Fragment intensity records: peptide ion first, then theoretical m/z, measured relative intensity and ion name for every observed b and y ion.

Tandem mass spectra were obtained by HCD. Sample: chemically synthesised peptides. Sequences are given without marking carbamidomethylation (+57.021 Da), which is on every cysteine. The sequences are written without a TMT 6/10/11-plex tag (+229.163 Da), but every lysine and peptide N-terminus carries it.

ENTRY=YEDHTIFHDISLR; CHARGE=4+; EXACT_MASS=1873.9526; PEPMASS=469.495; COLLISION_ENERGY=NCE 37
m/e  rel. int.  Ion
637.303  1.00  b3
375.235  0.88  y3
603.346  0.87  y5
488.319  0.81  y4
438.208  0.73  b5++
175.119  0.64  y1
387.685  0.56  b4++
370.706  0.38  y6++
522.276  0.29  b2
740.405  0.21  y6
887.473  0.21  y7
494.750  0.20  b6++
393.234  0.19  b1
568.285  0.14  b7++
444.240  0.12  y7++
463.221  0.11  b9+++
288.203  0.10  y2
774.362  0.08  b4
694.328  0.06  b9++
875.410  0.06  b5
988.494  0.03  b6
413.560  0.02  y10+++
424.879  0.02  b8+++

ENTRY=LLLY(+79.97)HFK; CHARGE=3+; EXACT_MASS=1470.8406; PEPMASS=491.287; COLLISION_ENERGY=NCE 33
m/e  rel. int.  Ion
523.344  1.00  y2
376.276  0.71  y1
569.422  0.46  b3
475.259  0.43  b5++
330.705  0.32  y3++
456.338  0.28  b2
812.452  0.27  b4
660.403  0.18  y3
343.254  0.14  b1
452.220  0.14  y4++
548.793  0.06  b6++
508.762  0.05  y5++
565.304  0.05  y6++
903.433  0.03  y4
949.511  0.03  b5

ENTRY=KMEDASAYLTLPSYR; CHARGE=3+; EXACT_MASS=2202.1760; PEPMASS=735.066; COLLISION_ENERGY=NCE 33
m/e  rel. int.  Ion
481.773  1.00  b4++
596.326  0.68  b7++
677.857  0.67  b8++
560.807  0.55  b6++
736.399  0.43  y6
522.267  0.37  y4
734.400  0.34  b9++
849.483  0.27  y7
1241.652  0.22  y11
517.291  0.21  b5++
1012.546  0.21  y8
175.119  0.19  y1
635.351  0.17  y5
784.923  0.15  b10++
424.259  0.13  b3++
1170.615  0.12  y10
1083.583  0.11  y9
678.843  0.09  y12++
1191.644  0.09  b7
1356.679  0.08  y12
1015.039  0.07  b14++
294.218  0.06  b1++
962.538  0.06  b4
359.738  0.04  b2++
1120.607  0.04  b6
587.428  0.03  b1
338.182  0.02  y2
425.214  0.02  y3
1033.575  0.02  b5
1354.708  0.02  b8

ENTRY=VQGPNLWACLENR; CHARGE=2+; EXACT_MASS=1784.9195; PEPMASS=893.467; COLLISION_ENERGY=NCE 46
m/e  rel. int.  Ion
329.239  1.00  b1
725.414  0.79  b5
457.297  0.66  b2
175.119  0.63  y1
289.162  0.55  y2
838.498  0.40  b6
514.319  0.34  b3
762.356  0.15  y6
948.436  0.12  y7
691.319  0.08  y5
418.204  0.06  y3
1024.578  0.06  b7
1061.520  0.04  y8
1329.637  0.04  y11
611.371  0.03  b4
1095.615  0.03  b8
1272.615  0.03  y10
1457.695  0.02  y12
1175.563  0.01  y9
1255.646  0.01  b9

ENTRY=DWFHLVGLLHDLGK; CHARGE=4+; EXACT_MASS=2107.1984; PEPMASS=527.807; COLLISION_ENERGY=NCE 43
m/e  rel. int.  Ion
408.206  1.00  b4++
678.345  0.70  b3
433.297  0.67  y2
542.792  0.48  b7++
546.381  0.47  y3
661.408  0.45  y4
531.276  0.36  b2
464.748  0.31  b5++
345.197  0.28  b1
399.737  0.20  y5++
376.276  0.13  y1
815.404  0.13  b4
798.467  0.10  y5
514.282  0.09  b6++
599.335  0.06  b8++
541.332  0.04  y8++
590.866  0.03  y9++
456.279  0.02  y6++
911.551  0.02  y6
521.615  0.01  b11+++
647.408  0.01  y10++
928.488  0.01  b5

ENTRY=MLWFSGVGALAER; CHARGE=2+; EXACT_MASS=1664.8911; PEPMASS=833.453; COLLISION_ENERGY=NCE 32
m/e  rel. int.  Ion
361.211  1.00  b1
474.295  0.94  b2
1192.611  0.83  y11
1006.532  0.73  y10
1305.695  0.67  y12
175.119  0.58  y1
660.374  0.56  b3
859.463  0.50  y9
807.443  0.34  b4
1178.623  0.26  b9
772.431  0.23  y8
1050.564  0.22  b7
951.496  0.21  b6
1491.787  0.21  b12
616.341  0.17  y6
894.474  0.16  b5
1291.707  0.14  b10
1107.586  0.12  b8
1362.744  0.10  b11
375.199  0.07  y3
715.410  0.06  y7
488.283  0.05  y4
304.162  0.04  y2
559.320  0.04  y5

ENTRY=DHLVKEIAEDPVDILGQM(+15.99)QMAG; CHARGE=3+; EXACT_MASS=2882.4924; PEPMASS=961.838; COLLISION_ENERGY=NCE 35
m/e  rel. int.  Ion
804.953  1.00  b10++
960.528  0.92  b13++
590.858  0.21  b6++
647.400  0.18  b7++
1017.070  0.17  b14++
747.440  0.16  b9++
345.197  0.15  b1
682.919  0.15  b8++
903.014  0.10  b12++
853.480  0.09  b11++
1073.612  0.07  b15++
595.340  0.06  b3
482.256  0.05  b2
526.337  0.05  b5++
694.409  0.04  b4
1102.122  0.04  b16++
1608.900  0.04  b10
147.076  0.03  y2
278.117  0.02  y3
1180.709  0.02  b6
1293.793  0.02  b7
1364.830  0.02  b8
1051.666  0.01  b5
1166.152  0.01  b17++
1493.873  0.01  b9

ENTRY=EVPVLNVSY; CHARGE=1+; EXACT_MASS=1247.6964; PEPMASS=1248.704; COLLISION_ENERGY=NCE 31
m/e  rel. int.  Ion
458.281  1.00  b2
359.213  0.54  b1
654.402  0.49  b4
881.529  0.42  b6
767.486  0.31  b5
980.598  0.21  b7
555.334  0.17  b3
791.430  0.09  y7
1067.630  0.07  b8
890.498  0.02  y8
269.113  0.01  y2
595.309  0.01  y5

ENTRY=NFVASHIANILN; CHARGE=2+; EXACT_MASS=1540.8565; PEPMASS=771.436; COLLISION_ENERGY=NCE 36
m/e  rel. int.  Ion
443.243  1.00  b6++
592.325  0.71  b9++
535.303  0.52  b8++
499.785  0.45  b7++
748.419  0.41  b5
648.867  0.17  b10++
661.387  0.15  b4
885.478  0.14  b6
590.350  0.09  b3
491.282  0.06  b2
246.145  0.04  y2
344.213  0.03  b1
998.562  0.03  b7
133.061  0.02  y1
526.298  0.02  y10++
705.409  0.01  b11++
1069.599  0.01  b8